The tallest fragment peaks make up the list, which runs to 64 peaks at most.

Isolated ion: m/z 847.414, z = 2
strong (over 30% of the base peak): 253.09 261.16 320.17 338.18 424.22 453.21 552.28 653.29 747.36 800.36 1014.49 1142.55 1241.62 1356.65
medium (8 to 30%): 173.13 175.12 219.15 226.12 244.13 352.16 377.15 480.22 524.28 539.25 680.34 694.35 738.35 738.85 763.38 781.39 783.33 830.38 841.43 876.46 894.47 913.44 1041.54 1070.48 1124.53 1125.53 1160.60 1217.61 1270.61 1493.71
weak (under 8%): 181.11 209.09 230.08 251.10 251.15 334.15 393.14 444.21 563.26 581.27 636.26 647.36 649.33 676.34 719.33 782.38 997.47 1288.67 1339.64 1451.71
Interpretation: SLHDVQTLFNDYNK
Match confidence: 99%
Other contenders: none in contention
Modified residues: none; Monoisotopic mass: 1692.8107 Da; Protein match: carnitine O-palmitoyltransferase (101737109, A0A8R2AIX3); Residues: 755-768; Observed mass: 1692.813 Da
Marked peaks:
b4 453.21
internal-HD 253.09
b3 338.18
y2 261.16
y12^2 747.36
y11 1356.65
b5 552.28
y6 800.36
b3-H2O 320.17
y8 1014.49
y3 424.22
y5 653.29
y9 1142.55
y10 1241.62
a2 173.13
b8-H2O 876.46
y7 913.44
y9-NH3 1125.53
b6 680.34
b8 894.47
y4 539.25
b7 781.39
a5 524.28
internal-HDV 352.16
b11 1270.61
internal-FND 377.15
b7-H2O 763.38
y2-NH3 244.13
internal-HDVQ 480.22
y12-NH3^2 738.85
b9 1041.54
y6-NH3 783.33
y9-H2O 1124.53
y12-H2O^2 738.35
y12 1493.71
internal-ND 230.08
internal-LH 251.15
y5-NH3 636.26
internal-DVQT 444.21
y8-NH3 997.47

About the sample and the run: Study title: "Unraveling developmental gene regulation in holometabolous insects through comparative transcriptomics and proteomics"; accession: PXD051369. The sample comes from Bombyx mori. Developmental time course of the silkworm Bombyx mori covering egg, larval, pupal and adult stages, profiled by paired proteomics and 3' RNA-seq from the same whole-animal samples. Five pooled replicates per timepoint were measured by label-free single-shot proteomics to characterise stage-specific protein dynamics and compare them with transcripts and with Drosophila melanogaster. The digesting enzyme was trypsin. Precursors were fragmented using HCD; instrument: Orbitrap Exploris 480.